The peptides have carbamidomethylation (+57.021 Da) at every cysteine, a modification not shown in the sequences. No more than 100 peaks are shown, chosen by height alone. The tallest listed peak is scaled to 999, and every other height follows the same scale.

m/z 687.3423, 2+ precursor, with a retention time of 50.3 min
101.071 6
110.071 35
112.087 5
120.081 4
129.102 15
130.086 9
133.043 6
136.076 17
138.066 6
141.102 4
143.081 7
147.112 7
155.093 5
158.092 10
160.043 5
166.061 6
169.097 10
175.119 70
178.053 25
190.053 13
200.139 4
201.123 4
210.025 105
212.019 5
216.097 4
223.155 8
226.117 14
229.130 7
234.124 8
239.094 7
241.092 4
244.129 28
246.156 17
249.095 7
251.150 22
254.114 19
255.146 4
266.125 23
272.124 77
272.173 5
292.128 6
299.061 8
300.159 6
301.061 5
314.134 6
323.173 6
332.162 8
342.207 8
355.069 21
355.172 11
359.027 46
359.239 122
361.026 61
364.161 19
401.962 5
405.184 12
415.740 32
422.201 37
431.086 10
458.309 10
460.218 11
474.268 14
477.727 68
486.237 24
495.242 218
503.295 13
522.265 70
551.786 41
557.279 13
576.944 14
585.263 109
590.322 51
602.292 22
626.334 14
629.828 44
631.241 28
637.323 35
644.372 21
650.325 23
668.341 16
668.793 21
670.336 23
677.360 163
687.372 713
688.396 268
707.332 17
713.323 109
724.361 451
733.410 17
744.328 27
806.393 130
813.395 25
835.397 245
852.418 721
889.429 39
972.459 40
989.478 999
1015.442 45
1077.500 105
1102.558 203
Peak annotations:
imm. Q	101.071
imm. H	110.071
imm. R-NH3	112.087
imm. Y	136.076
y1-NH3	158.092
y1	175.119
int. QS	216.097
int. LH-CO	223.155
y2-NH3	229.130
a3	244.129
y2	246.156
int. LH	251.150
b3-H2O	254.114
int. HQ	266.125
b3	272.124
y3	359.239
y4	474.268
y8-H2O(2+)	486.237
y8(2+)	495.242
b5	522.265
y9(2+)	551.786
y11(2+)	629.828
y5	637.323
b6	650.325
y6-NH3	707.332
y6	724.361
y7-NH3	835.397
y7	852.418
y8-NH3	972.459
y8	989.478
b9	1015.442
y9	1102.558
Top candidate: DGVLHQSYDIAR
Probability correct: 99%
Molecular formula: C59H92N18O20
Theoretical neutral mass: 1372.6735 Da
Explained intensity: 58%
Order not shown by the fragments: G2-V3

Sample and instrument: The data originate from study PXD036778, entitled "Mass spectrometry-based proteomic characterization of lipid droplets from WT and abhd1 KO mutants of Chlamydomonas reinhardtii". Sampled organism(s): Chlamydomonas reinhardtii. Sample conditions: material: isolated lipid droplets; treatment: nitrogen starvation; genotype: abhd1-1 knockout. Enzyme: trypsin. Instrument used: Q Exactive HF.